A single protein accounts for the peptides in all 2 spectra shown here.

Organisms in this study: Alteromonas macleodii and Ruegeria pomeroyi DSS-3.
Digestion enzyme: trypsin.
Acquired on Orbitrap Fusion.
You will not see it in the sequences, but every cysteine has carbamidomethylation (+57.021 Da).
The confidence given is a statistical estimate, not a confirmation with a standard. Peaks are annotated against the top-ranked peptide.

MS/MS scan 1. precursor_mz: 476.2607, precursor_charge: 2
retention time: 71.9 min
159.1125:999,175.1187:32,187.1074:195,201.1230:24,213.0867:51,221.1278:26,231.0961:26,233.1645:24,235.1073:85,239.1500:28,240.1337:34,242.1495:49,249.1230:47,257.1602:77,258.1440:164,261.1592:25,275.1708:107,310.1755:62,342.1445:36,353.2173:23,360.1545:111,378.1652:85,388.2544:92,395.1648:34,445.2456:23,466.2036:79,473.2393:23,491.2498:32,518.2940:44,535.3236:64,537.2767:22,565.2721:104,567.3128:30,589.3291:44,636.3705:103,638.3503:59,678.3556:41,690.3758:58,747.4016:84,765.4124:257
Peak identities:
159.1125,a2+
187.1074,b2+
213.0867,ET-H2O internal
221.1278,TF-CO internal
231.0961,ET internal
233.1645,FL-CO internal
242.1495,LQ internal
249.1230,TF internal
257.1602,y2-H2O+
258.1440,y2-NH3+
261.1592,FL internal
275.1708,y2+
310.1755,y5-NH3++
360.1545,ETF-H2O internal
378.1652,ETF internal
388.2544,y3+
491.2498,ETFL internal
518.2940,y4-NH3+
535.3236,y4+
636.3705,y5+
747.4016,y6-H2O+
765.4124,y6+
Interpretation: SVETFLQK
Conf.: secure, 99%

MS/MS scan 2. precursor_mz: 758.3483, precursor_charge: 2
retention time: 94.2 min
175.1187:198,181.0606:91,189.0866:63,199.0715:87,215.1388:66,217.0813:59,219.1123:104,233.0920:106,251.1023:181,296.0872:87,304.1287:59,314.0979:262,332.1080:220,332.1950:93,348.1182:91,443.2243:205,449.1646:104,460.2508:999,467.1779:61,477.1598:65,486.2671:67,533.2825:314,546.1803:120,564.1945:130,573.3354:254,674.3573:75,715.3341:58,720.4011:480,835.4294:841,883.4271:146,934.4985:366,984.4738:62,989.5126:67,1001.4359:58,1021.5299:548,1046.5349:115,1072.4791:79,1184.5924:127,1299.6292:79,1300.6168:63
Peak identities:
175.1187,y1+
189.0866,a2+
199.0715,b2-H2O+
217.0813,b2+
233.0920,YS-H2O internal
251.1023,YS internal
314.0979,b3-H2O+
332.1080,b3+
443.2243,y4-NH3+
460.2508,y4+
477.1598,b4-H2O+
564.1945,b5-H2O+
573.3354,y5+
720.4011,y6+
835.4294,y7+
934.4985,y8+
1021.5299,y9+
1184.5924,y10+
1299.6292,y11+
Interpretation: ESDYSVDFLPSTR
Conf.: secure, 99%

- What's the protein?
  Lipoprotein (SPO1906, Q5LS63, Ruegeria pomeroyi).

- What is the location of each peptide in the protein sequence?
  ESDYSVDFLPSTR (84-96), SVETFLQK (175-182).

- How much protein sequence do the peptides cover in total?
  21 of its 183 residues (11%).